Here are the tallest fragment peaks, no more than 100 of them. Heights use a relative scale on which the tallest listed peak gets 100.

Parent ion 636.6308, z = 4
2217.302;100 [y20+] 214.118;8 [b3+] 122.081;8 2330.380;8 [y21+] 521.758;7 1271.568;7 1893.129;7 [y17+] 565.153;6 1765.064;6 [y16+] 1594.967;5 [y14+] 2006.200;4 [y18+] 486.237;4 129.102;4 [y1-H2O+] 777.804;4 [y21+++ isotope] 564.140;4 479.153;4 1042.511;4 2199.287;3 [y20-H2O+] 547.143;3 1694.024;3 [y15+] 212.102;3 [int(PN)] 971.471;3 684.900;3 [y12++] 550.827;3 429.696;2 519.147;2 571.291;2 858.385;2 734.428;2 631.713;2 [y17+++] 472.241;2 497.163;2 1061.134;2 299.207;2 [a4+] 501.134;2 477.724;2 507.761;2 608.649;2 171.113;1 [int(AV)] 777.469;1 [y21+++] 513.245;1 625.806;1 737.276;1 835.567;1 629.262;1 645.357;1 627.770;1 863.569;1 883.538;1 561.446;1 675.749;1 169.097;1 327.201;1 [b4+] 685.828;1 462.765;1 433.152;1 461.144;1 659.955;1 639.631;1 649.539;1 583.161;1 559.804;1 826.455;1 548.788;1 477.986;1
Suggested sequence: GGVLPNIQAVLLPKKTESHKAKSK (prob. 0.90)
Calculated monoisotopic mass: 2542.4959 Da
Taxon: Homo sapiens
Observed mass: 2542.494 Da

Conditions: Taxonomy: Homo sapiens. The sample: strain: Jurkat; material: cells; health: T-cell acute lymphoblastic leukemia; treatment: lysis with sodium deoxycholate; dose: 0.25% (w/v); extract: HLA class I immunoprecipitation (W6/32); fraction: pooled odd fractions. No protease step here; the peptides were measured undigested. MS instrument: Orbitrap Fusion Lumos.